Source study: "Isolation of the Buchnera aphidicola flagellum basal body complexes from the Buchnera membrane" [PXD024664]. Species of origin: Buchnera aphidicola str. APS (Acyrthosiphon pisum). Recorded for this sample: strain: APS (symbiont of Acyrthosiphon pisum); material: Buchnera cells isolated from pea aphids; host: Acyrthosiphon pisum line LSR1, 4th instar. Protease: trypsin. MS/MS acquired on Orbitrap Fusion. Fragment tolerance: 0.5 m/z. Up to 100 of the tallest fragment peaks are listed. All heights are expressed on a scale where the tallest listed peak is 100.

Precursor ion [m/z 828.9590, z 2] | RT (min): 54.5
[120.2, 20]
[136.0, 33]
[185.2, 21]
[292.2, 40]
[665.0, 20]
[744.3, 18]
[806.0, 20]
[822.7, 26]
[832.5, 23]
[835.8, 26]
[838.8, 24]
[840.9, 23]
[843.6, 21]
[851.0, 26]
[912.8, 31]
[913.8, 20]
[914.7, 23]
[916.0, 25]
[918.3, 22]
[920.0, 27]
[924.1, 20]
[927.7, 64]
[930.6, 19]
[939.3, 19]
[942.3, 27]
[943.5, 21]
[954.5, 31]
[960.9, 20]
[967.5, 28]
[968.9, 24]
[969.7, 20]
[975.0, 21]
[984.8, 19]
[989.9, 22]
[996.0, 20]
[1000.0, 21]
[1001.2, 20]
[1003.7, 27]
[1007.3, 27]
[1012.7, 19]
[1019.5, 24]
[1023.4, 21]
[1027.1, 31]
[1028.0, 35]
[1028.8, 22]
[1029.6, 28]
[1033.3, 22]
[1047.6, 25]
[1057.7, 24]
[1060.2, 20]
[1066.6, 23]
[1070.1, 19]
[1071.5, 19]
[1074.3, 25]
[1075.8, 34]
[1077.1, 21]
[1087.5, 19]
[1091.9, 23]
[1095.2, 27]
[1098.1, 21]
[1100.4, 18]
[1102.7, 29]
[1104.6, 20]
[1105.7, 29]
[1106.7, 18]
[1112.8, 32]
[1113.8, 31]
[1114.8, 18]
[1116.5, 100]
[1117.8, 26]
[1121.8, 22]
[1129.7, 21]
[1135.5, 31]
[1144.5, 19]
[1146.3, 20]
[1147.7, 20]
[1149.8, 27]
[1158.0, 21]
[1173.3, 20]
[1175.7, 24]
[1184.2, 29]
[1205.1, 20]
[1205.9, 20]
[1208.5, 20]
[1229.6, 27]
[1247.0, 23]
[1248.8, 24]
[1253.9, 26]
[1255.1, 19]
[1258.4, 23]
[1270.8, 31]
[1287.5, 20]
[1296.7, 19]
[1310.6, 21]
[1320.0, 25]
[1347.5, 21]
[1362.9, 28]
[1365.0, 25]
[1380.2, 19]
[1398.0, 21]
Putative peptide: IADQISDALLDEILK (0.55); or IADQISDALLDEIIK (0.35)
Ions assigned (first sequence):
185.2,b2
843.6,y7
914.7,y8
927.7,b9
1029.6,y9
1116.5,y10
1229.6,y11